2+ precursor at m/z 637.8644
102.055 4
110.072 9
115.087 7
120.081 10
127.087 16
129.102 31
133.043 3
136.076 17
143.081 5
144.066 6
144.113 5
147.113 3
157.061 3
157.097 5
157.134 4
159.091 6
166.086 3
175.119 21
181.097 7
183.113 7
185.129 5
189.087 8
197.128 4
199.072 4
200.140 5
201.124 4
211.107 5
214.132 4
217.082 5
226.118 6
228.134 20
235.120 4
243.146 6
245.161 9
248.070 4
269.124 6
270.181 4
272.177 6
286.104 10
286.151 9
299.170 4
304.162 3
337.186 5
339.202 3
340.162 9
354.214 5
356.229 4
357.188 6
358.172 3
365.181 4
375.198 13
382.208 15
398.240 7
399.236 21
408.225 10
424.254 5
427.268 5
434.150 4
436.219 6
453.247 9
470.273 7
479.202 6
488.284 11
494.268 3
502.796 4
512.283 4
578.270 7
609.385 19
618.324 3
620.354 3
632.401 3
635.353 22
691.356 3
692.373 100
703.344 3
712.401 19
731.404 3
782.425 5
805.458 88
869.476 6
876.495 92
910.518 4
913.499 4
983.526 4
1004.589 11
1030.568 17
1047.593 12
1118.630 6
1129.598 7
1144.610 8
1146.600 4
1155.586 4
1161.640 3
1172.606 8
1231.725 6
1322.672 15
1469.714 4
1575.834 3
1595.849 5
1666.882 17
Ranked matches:
  INK(carb)ALGFIAER: fairly confident, 90%
Monoisotopic mass: 1273.7143 Da | Precursor error: -0.0 ppm | Share of listed intensity explained: 53% | Backbone bonds with an ion: 10 of 10 | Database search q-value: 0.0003 | Neutral mass: 1273.714 Da
Fragment ions: 692.37 is y6; 876.50 is y8; 805.46 is y7; 635.35 is y5; 175.12 is y1; 399.24 is b3; 228.13 is b2; 1030.57 is y9-NH3; 382.21 is b3-NH3; 375.20 is y3; 1047.59 is y9; 488.28 is y4; 120.08 is imm. F; 286.15 is y2-H2O; 453.25 is b4-NH3; 1144.61 is y10-NH3; 470.27 is b4; 357.19 is y3-H2O; 243.15 is internal-K(carb)A; 211.11 is b2-NH3; 200.14 is a2; 185.13 is internal-AL; 102.06 is imm. E; 157.13 is internal-AL-CO; 356.23 is internal-K(carb)AL; 304.16 is y2; 358.17 is y3-NH3; 618.32 is y5-NH3; 1161.64 is y10

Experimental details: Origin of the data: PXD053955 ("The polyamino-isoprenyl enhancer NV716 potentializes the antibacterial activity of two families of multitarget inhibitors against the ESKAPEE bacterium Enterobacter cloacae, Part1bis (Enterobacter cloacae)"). Source organism: Enterobacter cloacae. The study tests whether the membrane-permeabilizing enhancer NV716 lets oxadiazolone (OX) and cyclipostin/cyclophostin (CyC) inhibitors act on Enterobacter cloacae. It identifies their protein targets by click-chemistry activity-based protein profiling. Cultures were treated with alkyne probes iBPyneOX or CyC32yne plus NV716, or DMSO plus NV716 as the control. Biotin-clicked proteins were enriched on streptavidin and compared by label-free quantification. Conditions of this sample: strain: ATCC 23355; material: cell lysate; extract: streptavidin enrichment of click-labelled proteins. Cleavage enzyme: trypsin. MS instrument: Q Exactive Plus. These are deconvoluted peaks, so an ion of higher charge, the precursor included, can appear at its 1+ m/z.